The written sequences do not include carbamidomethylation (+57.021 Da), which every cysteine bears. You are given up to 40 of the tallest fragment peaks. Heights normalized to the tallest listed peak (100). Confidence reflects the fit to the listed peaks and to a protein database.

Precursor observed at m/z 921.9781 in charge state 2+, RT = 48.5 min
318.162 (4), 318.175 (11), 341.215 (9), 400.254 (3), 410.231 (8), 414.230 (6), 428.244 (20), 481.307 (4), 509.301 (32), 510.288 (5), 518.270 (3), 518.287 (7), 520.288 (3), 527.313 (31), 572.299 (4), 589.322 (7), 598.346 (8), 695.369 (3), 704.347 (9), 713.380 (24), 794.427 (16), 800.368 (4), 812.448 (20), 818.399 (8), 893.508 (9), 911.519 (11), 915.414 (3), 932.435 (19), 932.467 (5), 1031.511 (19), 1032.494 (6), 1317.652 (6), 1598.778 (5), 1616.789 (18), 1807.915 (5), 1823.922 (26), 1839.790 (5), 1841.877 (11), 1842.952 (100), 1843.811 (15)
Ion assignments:
precursor: 1842.952
b5-H2O: 509.301
b5: 527.313
b7: 713.380
b4: 428.244
b8: 812.448
y9: 932.435
y10: 1031.511
y16: 1616.789
b8-H2O: 794.427
b9: 911.519
y3: 318.175
b9-H2O: 893.508
y7: 704.347
b3: 341.215
y8: 818.399
b4-H2O: 410.231
b6: 598.346
y5: 518.287
y6: 589.322
y4-NH3: 414.230
b5-NH3: 510.288
y16-H2O: 1598.778
y6-NH3: 572.299
y8-H2O: 800.368
y9-NH3: 915.414
a4: 400.254
b7-H2O: 695.369
Best candidate: LINSVADVVNNDASINGK (high, 99%)
Modified residues: none
Formula: C77H131N23O29
Calculated mass: 1841.9483 Da
Precursor mass error: -3.6 ppm
Intensity explained: 82%
Cleavages seen: 13 of 17
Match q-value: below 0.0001
Observed mass: 1841.942 Da
Residues whose order the peaks leave open: S14-I15, N16-K18

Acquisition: Peptides were generated by digestion with trypsin.